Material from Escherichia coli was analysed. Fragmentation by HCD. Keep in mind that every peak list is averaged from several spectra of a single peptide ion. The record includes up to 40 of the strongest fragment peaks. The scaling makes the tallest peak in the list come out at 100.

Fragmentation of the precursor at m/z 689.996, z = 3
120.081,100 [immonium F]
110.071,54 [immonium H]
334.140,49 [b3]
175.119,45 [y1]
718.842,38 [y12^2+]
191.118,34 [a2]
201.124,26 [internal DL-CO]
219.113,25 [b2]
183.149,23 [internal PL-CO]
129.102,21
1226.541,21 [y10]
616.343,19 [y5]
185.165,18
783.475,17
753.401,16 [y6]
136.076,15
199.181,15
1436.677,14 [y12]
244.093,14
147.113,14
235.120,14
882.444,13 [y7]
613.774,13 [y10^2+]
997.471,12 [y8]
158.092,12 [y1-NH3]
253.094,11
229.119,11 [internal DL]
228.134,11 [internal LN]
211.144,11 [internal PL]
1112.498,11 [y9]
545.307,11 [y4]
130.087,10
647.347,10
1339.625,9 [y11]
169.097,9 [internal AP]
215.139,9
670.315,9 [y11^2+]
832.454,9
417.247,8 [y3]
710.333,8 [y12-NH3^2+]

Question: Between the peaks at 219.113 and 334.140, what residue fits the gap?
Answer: With a residue mass of 115.027, aspartate (D) matches the gap of 115.027.

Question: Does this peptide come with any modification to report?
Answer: No.

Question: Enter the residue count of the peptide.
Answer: Number of residues: 18.

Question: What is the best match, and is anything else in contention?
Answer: FADLNAPLNDDEHAQLER (confidence 99%)

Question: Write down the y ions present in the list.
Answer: y1, y3, y4, y5, y6, y7, y8, y9, y10, y11 and y12.

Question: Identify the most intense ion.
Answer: m/z 120.081 is labelled immonium F, which refers to the immonium ion of phenylalanine.

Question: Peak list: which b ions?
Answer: b2 and b3.

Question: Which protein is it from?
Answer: Phosphoribosylformylglycinamidine synthase (purL, P15254), residues 40 to 57.